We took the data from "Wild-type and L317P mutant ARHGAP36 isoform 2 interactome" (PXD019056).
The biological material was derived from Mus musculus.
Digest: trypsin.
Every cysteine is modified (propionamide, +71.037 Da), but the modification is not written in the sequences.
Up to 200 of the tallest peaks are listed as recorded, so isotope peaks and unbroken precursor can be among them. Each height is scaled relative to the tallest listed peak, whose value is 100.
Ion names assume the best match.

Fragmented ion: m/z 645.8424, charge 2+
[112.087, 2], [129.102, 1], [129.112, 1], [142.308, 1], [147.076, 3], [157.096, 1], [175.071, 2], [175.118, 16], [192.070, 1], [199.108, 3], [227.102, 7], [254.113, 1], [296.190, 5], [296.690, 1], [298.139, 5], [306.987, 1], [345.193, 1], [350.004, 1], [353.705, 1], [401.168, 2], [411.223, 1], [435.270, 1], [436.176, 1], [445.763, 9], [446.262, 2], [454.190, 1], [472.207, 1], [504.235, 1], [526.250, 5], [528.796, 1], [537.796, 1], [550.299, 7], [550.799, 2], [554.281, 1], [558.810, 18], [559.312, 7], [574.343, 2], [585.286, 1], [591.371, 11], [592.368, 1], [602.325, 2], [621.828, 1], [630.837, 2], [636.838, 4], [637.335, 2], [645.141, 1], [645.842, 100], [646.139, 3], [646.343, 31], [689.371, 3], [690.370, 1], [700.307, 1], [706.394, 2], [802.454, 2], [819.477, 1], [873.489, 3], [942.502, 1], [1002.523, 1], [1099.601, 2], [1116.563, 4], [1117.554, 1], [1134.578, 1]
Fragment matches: [(175.118, "y1"), (591.371, "y4"), (706.394, "y5"), (353.705, "y5++"), (819.477, "y6"), (445.763, "y7++"), (558.810, "y9++"), (602.325, "y10++"), (175.071, "b2"), (401.168, "b4"), (472.207, "b5"), (585.286, "b6"), (700.307, "b7"), (1116.563, "b10"), (574.343, "y4-NH3"), (689.371, "y5-NH3"), (345.193, "y5-NH3++"), (802.454, "y6-NH3"), (873.489, "y7-NH3"), (1002.523, "y8-NH3"), (1099.601, "y9-NH3"), (550.299, "y9-NH3++"), (254.113, "b3-H2O"), (454.190, "b5-H2O"), (147.076, "a2"), (636.838, "parent-H2O++"), (645.842, "parent++"), (199.108, "int PE-CO"), (227.102, "int PE"), (298.139, "int PEA"), (411.223, "int PEAL"), (526.250, "int PEALD"), (112.087, "imm. R-NH3"), (129.112, "imm. R"), (446.262, "y7++ isotope"), (550.799, "y9-NH3++ isotope"), (559.312, "y9++ isotope"), (637.335, "parent-H2O++ isotope"), (646.343, "parent++ isotope"), (690.370, "y5-NH3 isotope")]
Shortlist:
#1 SSPEALDFIRR [0.99]
Modified residues: none | Elemental formula: C56H91N17O18 | Calculated monoisotopic mass: 1289.6728 Da | Matched intensity: 90% | Bonds covered: 7 of 10 | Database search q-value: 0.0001 | Source protein: Rho GTPase-activating protein 36 (Arhgap36, B1AUC7) | Protein positions: 431-441 | Observed mass: 1289.670 Da | Stretches of unproven order: P3-E4, F8-R10